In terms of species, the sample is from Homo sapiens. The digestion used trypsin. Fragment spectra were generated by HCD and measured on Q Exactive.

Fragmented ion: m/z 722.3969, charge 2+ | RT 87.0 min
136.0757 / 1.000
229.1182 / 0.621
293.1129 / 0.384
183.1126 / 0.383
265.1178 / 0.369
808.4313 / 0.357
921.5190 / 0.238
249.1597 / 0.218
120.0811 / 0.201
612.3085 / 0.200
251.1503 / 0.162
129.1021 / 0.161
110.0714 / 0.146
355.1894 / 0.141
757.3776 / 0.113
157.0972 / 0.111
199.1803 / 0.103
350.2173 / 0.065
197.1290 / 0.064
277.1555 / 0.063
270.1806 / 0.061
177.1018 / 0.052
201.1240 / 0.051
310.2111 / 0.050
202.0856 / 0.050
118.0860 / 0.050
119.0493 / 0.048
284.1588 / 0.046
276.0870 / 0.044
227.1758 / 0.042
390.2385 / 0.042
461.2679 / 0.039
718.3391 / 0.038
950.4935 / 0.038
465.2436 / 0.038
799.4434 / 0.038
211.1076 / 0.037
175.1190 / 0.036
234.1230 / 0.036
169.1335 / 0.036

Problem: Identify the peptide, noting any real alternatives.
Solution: IHVDFPVILYEV
Conf.: 0.99

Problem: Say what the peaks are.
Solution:
118.0860: y1 +V
251.1503: b2 +IH
350.2173: b3 +V
465.2436: b4 +D
612.3085: b5 +F
355.1894: b6 2+ +P
808.4313: b7 +V
921.5190: b8 +I
461.2679: b8 2+
229.1182: y2-H2O
169.1335: internal PV-CO
197.1290: internal PV
199.1803: internal IL-CO
227.1758: internal IL
249.1597: internal LY-CO
265.1178: internal YE-CO
277.1555: internal LY
293.1129: internal YE
310.2111: internal PVI
390.2385: internal ILY
110.0714: Imm-H
120.0811: Imm-F
136.0757: Imm-Y